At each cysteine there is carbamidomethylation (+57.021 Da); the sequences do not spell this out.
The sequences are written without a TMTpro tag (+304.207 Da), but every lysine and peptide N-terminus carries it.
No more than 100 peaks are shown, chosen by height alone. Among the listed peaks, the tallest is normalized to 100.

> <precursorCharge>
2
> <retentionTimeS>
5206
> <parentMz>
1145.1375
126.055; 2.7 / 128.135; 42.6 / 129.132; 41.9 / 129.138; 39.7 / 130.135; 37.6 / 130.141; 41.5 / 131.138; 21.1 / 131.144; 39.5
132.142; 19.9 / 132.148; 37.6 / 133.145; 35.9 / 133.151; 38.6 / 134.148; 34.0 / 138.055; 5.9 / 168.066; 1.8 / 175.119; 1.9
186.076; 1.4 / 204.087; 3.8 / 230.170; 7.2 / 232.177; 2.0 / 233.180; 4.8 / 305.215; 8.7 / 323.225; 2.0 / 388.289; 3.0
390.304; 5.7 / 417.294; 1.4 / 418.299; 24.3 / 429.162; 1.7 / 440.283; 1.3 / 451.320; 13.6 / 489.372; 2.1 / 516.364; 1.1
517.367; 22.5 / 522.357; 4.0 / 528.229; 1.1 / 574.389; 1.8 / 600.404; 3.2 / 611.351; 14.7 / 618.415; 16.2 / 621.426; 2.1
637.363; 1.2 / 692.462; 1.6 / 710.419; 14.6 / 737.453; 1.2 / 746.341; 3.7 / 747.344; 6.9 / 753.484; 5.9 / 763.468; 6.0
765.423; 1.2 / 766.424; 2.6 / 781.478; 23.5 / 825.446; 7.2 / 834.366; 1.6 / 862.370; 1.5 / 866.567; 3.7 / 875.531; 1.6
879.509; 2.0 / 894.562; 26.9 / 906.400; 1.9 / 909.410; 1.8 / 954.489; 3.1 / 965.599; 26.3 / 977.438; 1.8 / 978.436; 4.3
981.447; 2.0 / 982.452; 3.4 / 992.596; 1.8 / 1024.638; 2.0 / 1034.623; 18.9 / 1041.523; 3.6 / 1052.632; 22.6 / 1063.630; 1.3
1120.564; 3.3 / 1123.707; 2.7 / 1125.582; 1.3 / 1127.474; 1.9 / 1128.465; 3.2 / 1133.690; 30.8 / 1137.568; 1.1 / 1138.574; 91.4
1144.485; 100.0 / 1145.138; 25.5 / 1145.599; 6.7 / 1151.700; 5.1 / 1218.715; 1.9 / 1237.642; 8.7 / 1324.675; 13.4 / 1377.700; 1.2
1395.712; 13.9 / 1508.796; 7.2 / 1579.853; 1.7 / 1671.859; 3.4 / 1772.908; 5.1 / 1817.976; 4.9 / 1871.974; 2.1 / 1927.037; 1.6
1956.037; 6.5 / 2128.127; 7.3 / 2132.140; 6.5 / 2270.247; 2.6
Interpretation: LVTYLASVPSEDVCK
Certainty: 99%
Mods: only the fixed ones | Molecular formula: C90[13C]14H171N19[15N]4O31S | Calculated monoisotopic mass: 2288.2583 Da | Mass error: +0.9 ppm | Share of listed intensity explained: 80% | Backbone bonds with an ion: 14 of 14 | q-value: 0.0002 | Taxon: Rattus norvegicus | Observed mass: 2288.260 Da | Order not shown by the fragments: none
Fragment annotation: 128.14 reporter | 129.13 reporter | 129.14 reporter | 130.14 reporter | 130.14 reporter | 131.14 reporter | 131.14 reporter | 132.14 reporter | 132.15 reporter | 133.15 reporter | 133.15 reporter | 134.15 reporter | 305.22 intact tag | 390.30 a1 | 418.30 b1 | 429.16 internal PSED | 451.32 y1 | 489.37 a2 | 517.37 b2 | 528.23 internal PSEDV | 600.40 b3-H2O | 611.35 y2 | 618.42 b3 | 710.42 y3 | 753.48 a4 | 763.47 b4-H2O | 781.48 b4 | 825.45 y4 | 866.57 a5 | 894.56 b5 | 954.49 y5 | 965.60 b6 | 1024.64 a7 | 1034.62 b7-H2O | 1041.52 y6 | 1052.63 b7 | 1120.56 y7-H2O | 1123.71 a8 | 1133.69 b8-H2O | 1138.57 y7 | 1145.14 precursor^2 | 1151.70 b8 | 1237.64 y8 | 1324.68 y9 | 1377.70 y10-H2O | 1395.71 y10 | 1508.80 y11 | 1579.85 b12 | 1671.86 y12 | 1772.91 y13 | 1871.97 y14

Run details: The biological source of the sample is Rattus norvegicus. Protease: trypsin. Mass spectrometer used: Q Exactive HF.